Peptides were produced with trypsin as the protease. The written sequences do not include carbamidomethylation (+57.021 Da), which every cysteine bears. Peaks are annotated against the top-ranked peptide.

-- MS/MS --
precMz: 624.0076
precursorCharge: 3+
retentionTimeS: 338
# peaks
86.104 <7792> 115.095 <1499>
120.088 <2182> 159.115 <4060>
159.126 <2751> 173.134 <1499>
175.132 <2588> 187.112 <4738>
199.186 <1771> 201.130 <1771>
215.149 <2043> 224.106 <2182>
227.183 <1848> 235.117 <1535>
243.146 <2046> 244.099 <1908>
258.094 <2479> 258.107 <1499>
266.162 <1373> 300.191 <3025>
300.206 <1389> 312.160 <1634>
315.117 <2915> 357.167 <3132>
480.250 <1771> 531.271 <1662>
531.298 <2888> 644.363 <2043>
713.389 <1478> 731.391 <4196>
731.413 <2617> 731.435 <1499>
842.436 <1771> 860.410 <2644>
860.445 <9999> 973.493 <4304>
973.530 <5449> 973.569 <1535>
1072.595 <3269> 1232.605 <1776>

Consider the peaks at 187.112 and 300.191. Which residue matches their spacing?
The gap equals 113.079 and corresponds to leucine or isoleucine (L/I), which has a residue mass of 113.084.

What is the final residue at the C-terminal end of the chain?
R, arginine.

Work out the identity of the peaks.
* 531.298 = y4
* 644.363 = y5
* 731.413 = y6
* 860.445 = y7
* 973.530 = y8
* 1072.595 = y9
* 1232.605 = y10
* 842.436 = y15++
* 187.112 = b2
* 300.191 = b3
* 713.389 = y6-H2O
* 159.115 = a2
* 315.117 = internal GPC

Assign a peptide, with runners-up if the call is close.
SVLIAGPCVIESLENLR
Chance of being right: 99%

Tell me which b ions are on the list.
b2 and b3.

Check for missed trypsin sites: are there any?
It has none.

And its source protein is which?
2-dehydro-3-deoxyphosphooctonate aldolase (kdsA, P56060, Helicobacter pylori), residues 11 to 27.